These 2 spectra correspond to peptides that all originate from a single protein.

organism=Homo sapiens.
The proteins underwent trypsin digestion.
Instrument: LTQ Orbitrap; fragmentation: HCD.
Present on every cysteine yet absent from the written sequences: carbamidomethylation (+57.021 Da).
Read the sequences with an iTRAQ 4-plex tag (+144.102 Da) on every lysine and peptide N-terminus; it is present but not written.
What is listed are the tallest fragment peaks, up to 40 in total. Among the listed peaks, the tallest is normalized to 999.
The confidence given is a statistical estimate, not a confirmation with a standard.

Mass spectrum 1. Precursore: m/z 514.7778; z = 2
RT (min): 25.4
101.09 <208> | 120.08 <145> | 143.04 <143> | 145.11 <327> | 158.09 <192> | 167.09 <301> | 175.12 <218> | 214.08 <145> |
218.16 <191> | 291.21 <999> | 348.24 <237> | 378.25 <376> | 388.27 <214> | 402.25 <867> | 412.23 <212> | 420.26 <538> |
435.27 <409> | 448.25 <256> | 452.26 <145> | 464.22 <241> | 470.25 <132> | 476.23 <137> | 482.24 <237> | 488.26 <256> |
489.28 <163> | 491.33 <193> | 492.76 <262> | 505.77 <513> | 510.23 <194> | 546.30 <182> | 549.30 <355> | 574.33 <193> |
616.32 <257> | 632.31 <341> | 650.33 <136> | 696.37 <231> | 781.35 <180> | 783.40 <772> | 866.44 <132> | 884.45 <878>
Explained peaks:
  175.12 y1 +R
  448.25 y4 +SVS
  549.30 y5 +T
  696.37 y6 +F
  783.40 y7 +S
  158.09 y1-17
  650.33 b5-18
  218.16 a1
  452.26 a3
  505.77 precursor-18^2
  120.08 imm F
  145.11 tag ion
Interpretation: TSFTSVSR [high, 99%]

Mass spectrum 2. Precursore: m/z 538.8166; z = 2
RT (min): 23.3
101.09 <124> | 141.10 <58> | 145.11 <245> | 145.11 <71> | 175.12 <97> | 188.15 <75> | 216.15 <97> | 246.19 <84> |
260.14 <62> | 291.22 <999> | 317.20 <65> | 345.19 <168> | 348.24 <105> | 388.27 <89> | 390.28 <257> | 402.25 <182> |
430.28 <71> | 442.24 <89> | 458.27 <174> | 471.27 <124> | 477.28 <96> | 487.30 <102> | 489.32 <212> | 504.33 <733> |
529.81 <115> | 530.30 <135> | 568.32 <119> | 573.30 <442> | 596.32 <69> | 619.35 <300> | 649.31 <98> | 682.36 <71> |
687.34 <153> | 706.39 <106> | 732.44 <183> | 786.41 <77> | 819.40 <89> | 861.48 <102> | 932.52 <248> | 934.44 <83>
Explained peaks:
  291.22 y1 +K
  390.28 y2 +V
  504.33 y3 +N
  619.35 y4 +D
  732.44 y5 +I
  861.48 y6 +E
  216.15 b1 +A
  345.19 b2 +E
  458.27 b3 +I
  573.30 b4 +D
  687.34 b5 +N
  786.41 b6 +V
  487.30 y3-17
  188.15 a1
  317.20 a2
  430.28 a3
  529.81 precursor-18^2
  530.30 precursor-17^2
  145.11 tag ion
Interpretation: AEIDNVK [fairly high, 90%]

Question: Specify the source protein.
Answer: Keratin, type II cytoskeletal 5 (KRT5, P13647).

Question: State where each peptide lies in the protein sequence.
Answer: TSFTSVSR (30-37), AEIDNVK (398-404).

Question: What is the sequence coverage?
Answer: 15 of 590 amino acid residues (3%).